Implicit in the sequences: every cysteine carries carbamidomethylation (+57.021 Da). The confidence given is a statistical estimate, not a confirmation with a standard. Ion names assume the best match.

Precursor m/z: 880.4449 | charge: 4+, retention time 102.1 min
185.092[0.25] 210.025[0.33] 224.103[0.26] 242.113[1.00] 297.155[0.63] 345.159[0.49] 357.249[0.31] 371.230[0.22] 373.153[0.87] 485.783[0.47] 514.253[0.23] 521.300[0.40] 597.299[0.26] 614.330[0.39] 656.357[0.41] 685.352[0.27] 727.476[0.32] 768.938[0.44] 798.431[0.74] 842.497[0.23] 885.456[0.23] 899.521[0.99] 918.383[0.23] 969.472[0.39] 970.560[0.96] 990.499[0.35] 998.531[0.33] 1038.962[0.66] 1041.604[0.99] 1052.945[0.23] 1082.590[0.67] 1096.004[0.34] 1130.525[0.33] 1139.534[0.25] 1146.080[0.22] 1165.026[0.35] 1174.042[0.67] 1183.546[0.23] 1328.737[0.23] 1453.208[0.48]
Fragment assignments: y3 357.249 | y6 727.476 | y7 842.497 | y8 899.521 | y9 970.560 | y9 2+ 485.783 | y10 1041.604 | y10 2+ 521.300 | y13 1328.737 | y19 2+ 990.499 | b6 614.330 | b8 798.431 | b9 885.456 | b10 998.531 | b19 2+ 1038.962 | y13-NH3 2+ 656.357 | b6-NH3 597.299 | b21-NH3 2+ 1130.525 | b22-NH3 2+ 1174.042 | internal PS 185.092 | internal PSG-H2O 224.103 | internal PSG 242.113 | internal LKE 371.230 | internal PSGM 373.153 | internal PSSLE 514.253
Interpretation: KLPSGMPSSLETFYGDHNDISSIAAGDLKELPK as its M+1 isotope (fairly high)
Elemental formula: C155H245N39O52S
Explained intensity: 69%
Backbone bonds with an ion: 13 of 32
Measured neutral mass: 3517.750 Da (M+1 peak)

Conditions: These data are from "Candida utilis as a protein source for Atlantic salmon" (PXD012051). This sample is of Salmo salar origin. Sample details: material: blood plasma. enzyme=trypsin. Spectrometer: Q Exactive.